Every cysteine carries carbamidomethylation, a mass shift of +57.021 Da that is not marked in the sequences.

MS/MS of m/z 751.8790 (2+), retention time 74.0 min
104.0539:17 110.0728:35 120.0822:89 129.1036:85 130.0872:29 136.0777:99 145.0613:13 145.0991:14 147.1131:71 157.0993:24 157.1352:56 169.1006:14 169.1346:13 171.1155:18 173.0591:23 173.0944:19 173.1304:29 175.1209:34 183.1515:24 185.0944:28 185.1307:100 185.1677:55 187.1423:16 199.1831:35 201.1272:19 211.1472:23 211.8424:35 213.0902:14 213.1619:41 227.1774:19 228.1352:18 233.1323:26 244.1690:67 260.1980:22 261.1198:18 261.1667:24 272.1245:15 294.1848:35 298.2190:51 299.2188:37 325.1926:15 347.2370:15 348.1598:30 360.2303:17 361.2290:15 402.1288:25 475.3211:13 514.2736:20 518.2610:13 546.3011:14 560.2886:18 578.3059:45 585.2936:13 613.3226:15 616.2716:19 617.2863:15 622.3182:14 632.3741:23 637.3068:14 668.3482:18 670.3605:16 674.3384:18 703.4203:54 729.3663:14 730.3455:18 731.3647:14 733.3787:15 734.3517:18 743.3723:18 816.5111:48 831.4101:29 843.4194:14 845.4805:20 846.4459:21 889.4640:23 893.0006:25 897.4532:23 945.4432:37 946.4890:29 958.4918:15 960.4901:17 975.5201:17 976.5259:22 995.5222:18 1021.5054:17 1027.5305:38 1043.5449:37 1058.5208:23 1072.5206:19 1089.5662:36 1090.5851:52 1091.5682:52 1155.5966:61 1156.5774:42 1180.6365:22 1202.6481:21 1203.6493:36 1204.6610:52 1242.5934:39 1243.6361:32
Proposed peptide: YPSPLNYYNFPK (high, 99%)
Modified residues: none
Molecular formula: C74H99N15O19
Precursor mass error: +12.8 ppm
Cleavages seen: 8 of 11
Source protein: Methionine aminopeptidase 1 (METAP1, P53582)
Position in protein: 180-191
Protein's organism: Homo sapiens
Termini: one end was not made by the enzyme
Explained peaks:
136.0777	Y immonium
120.0822	F immonium
129.1036	y1-H2O
147.1131	y1
244.1690	y2
1155.5966	y9
578.3059	y9++
1242.5934	y10
945.4432	y7
348.1598	b3
130.0872	y1-NH3
831.4101	y6
233.1323	a2
1058.5208	y8
261.1198	b2
668.3482	y5
743.3723	prec-NH3++

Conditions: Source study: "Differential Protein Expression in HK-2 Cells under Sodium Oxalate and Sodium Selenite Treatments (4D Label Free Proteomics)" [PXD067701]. Sample from Homo sapiens. Proteins were subjected to digestion with trypsin. Fragmentation: HCD; instrument: Q Exactive.